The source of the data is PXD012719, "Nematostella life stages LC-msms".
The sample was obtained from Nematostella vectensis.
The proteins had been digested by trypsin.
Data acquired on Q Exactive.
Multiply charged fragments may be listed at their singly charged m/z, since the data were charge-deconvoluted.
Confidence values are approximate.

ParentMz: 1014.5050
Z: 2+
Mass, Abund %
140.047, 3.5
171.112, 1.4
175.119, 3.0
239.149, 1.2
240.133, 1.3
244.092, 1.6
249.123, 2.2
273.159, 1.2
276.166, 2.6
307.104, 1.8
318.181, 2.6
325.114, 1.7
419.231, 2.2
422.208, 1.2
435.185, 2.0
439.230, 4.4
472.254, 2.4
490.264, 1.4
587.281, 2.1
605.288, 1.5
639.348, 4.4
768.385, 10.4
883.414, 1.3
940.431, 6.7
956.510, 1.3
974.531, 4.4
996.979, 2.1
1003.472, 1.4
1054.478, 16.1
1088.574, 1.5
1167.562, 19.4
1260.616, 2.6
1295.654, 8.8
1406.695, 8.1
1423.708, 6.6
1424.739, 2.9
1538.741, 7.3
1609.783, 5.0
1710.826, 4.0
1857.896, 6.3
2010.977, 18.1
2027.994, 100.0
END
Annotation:
m/z 171.112: b2
m/z 175.119: y1
m/z 244.092: int. DQ
m/z 249.123: int. FT
m/z 276.166: y2
m/z 318.181: b3
m/z 419.231: b4
m/z 422.208: y3-NH3
m/z 435.185: int. FTAD
m/z 439.230: y3
m/z 472.254: b5-H2O
m/z 490.264: b5
m/z 587.281: b6-H2O
m/z 605.288: b6
m/z 639.348: y5
m/z 768.385: y6
m/z 883.414: y7
m/z 940.431: y8
m/z 956.510: b9-H2O
m/z 974.531: b9
m/z 1054.478: y9
m/z 1088.574: b10
m/z 1167.562: y10
m/z 1260.616: b12
m/z 1295.654: y11
m/z 1406.695: y12-NH3
m/z 1423.708: y12
m/z 1538.741: y13
m/z 1609.783: y14
m/z 1710.826: y15
m/z 1857.896: y16
m/z 2027.994: prec
Putative peptide: GLFTADQKLNGDESIYTR
P(correct): 99%
Mods: none
Mass error: -0.3 ppm
Bonds covered: 15 of 17
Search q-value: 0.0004
From protein: Protein DD3-3 (NEMVEDRAFT_v1g237252, A7SGR6)
Location: 189-206